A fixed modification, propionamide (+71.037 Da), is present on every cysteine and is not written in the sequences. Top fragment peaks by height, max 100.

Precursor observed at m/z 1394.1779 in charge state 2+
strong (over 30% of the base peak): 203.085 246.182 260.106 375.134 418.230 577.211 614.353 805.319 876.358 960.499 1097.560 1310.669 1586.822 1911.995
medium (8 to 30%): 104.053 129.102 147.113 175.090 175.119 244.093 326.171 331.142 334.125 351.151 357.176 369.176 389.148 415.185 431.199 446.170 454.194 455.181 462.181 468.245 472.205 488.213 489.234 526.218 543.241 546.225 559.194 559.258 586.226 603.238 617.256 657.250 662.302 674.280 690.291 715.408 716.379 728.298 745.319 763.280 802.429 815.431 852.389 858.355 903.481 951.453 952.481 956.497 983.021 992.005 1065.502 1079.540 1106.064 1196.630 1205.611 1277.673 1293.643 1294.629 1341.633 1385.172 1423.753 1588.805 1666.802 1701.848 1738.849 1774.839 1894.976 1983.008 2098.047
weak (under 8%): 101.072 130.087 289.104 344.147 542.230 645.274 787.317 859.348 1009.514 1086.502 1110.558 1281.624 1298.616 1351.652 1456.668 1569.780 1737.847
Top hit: MAMQDLDAPIDYINVHGTSTPVGDVK
How sure: 99%
Mods: none; Chemical formula: C120H191N31O41S2; Theoretical neutral mass: 2786.3255 Da; Precursor neutral mass: 2786.341 Da; Stretches of unproven order: M1-A2, P9-I10, P21-V22, G23-D24
Marked peaks: 101.072 -> imm(Q), 104.053 -> imm(M), 129.102 -> y1-H2O, 130.087 -> y1-NH3, 147.113 -> y1, 175.090 -> a2, 203.085 -> b2, 244.093 -> QD internal, 246.182 -> y2, 260.106 -> MQ internal, 326.171 -> PID internal, 331.142 -> AMQ internal, 334.125 -> b3, 344.147 -> DLD internal, 357.176 -> QDL internal, 369.176 -> PVGD internal, 375.134 -> MQD internal, 415.185 -> DLDA internal, 418.230 -> y4, 446.170 -> AMQD internal, 462.181 -> b4, 468.245 -> PVGDV internal, 472.205 -> QDLD internal, 489.234 -> PIDY internal, 559.194 -> b5-H2O, 577.211 -> b5, 614.353 -> y6, 662.302 -> a6, 690.291 -> b6, 715.408 -> y7, 787.317 -> b7-H2O, 802.429 -> y8, 805.319 -> b7, 858.355 -> b8-H2O, 876.358 -> b8, 903.481 -> y9, 956.497 -> y18^2, 960.499 -> y10, 983.021 -> y19-H2O^2, 992.005 -> y19^2, 1079.540 -> y11-H2O, 1086.502 -> b10, 1097.560 -> y11, 1106.064 -> y21^2, 1196.630 -> y12, 1293.643 -> y13-NH3, 1310.669 -> y13, 1385.172 -> p-H2O^2, 1423.753 -> y14, 1569.780 -> y15-NH3, 1586.822 -> y15, 1701.848 -> y16, 1894.976 -> y18-NH3, 1911.995 -> y18, 1983.008 -> y19, 2098.047 -> y20

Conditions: Enzymatic digestion was performed using trypsin. The data come from Q Exactive.